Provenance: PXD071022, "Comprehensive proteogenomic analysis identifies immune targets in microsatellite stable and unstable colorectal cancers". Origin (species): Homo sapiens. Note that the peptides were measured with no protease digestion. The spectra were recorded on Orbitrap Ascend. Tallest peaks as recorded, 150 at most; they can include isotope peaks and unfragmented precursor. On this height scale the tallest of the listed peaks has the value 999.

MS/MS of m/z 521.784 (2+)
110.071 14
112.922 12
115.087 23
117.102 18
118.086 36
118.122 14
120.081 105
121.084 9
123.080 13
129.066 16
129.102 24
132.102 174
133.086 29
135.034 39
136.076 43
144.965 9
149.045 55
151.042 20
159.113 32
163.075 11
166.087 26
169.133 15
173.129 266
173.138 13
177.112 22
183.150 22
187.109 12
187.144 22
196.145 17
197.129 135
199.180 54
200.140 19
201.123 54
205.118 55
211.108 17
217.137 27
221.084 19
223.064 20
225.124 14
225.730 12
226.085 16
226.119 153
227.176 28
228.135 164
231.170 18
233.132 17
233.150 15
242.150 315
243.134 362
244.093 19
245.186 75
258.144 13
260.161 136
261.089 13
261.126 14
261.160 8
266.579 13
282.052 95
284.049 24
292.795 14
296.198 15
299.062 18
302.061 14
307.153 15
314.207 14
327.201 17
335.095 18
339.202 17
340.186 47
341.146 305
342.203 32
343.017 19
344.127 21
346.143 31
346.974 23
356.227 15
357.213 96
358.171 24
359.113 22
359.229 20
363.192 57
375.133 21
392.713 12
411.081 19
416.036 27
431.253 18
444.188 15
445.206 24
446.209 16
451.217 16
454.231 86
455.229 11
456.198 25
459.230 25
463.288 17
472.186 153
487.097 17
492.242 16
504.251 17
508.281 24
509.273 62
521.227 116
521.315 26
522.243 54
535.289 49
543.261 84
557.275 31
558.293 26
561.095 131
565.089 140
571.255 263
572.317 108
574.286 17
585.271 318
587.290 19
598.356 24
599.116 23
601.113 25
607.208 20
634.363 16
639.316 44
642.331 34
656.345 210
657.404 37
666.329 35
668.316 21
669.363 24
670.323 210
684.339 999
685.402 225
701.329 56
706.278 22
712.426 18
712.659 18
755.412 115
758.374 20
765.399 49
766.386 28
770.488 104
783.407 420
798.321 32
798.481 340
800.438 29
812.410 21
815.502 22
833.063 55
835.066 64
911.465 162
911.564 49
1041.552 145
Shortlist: {"LPQDMVVQL": "98%"}
Formula: C46H79N11O14S
Intensity explained: 48%
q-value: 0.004
Precursor neutral mass: 1041.553 Da
Residues whose order the peaks leave open: L1-Q3
Interpreted peaks:
| m/z | ion |
|---|---|
| 132.102 | y1 |
| 183.150 | a2 |
| 242.150 | y2-H2O |
| 243.134 | y2-NH3 |
| 260.161 | y2 |
| 327.201 | internal VVQ |
| 339.202 | b3 |
| 341.146 | internal PQD |
| 342.203 | y3-NH3 |
| 346.143 | internal DMV |
| 359.229 | y3 |
| 375.133 | internal QDM |
| 454.231 | b4 |
| 472.186 | internal PQDM |
| 557.275 | a5 |
| 571.255 | internal PQDMV |
| 572.317 | y5-NH3 |
| 585.271 | b5 |
| 656.345 | a6 |
| 666.329 | b6-H2O |
| 670.323 | internal PQDMVV |
| 684.339 | b6 |
| 755.412 | a7 |
| 765.399 | b7-H2O |
| 766.386 | b7-NH3 |
| 783.407 | b7 |
| 911.465 | b8 |